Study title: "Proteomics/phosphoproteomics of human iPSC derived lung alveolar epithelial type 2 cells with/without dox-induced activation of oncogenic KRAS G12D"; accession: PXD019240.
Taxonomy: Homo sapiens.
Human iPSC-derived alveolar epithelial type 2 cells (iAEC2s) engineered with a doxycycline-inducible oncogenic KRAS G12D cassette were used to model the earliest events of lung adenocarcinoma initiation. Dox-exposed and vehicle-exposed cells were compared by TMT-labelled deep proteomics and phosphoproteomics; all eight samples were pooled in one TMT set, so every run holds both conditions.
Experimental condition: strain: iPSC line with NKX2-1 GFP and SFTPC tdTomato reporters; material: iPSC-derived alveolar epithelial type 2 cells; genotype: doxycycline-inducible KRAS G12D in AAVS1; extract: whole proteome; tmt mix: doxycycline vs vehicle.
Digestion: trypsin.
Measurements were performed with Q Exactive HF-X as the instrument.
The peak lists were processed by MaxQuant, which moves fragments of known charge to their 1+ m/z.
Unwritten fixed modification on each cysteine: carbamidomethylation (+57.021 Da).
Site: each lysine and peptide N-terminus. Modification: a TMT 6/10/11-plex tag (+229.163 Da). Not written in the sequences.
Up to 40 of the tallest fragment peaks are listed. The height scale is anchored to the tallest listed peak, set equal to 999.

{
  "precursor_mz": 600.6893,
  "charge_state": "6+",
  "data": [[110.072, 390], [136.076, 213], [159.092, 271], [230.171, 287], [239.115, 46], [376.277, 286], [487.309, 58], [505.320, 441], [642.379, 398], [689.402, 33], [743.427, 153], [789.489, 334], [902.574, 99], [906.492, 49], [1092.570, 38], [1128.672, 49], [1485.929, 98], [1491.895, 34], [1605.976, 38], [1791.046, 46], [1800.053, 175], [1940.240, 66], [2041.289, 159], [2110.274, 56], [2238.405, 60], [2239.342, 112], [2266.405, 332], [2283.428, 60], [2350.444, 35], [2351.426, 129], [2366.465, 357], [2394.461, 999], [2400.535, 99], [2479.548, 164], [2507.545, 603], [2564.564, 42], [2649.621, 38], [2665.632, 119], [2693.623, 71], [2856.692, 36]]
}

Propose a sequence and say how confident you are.
KSDIPEKPKTPQQLWYTHEK
Match confidence: very strong

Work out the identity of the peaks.
376.277 (y1), 505.320 (y2), 642.379 (y3), 743.427 (y4), 906.492 (y5), 1092.570 (y6), 789.489 (b3), 902.574 (b4), 1128.672 (b6), 1485.929 (b7), 1940.240 (b9), 2041.289 (b10), 2266.405 (b12), 2394.461 (b13), 2507.545 (b14), 2693.623 (b15), 2856.692 (b16), 487.309 (y2-H2O), 2238.405 (a12), 2366.465 (a13), 2479.548 (a14), 2665.632 (a15), 1800.053 (parent++), 239.115 (internal TH), 110.072 (imm. H), 136.076 (imm. Y), 159.092 (imm. W), 230.171 (cleaved tag)

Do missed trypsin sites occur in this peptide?
2, located after K1 and K9.

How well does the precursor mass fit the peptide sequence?
Theoretical m/z = 600.6889, thus error = +0.7 ppm.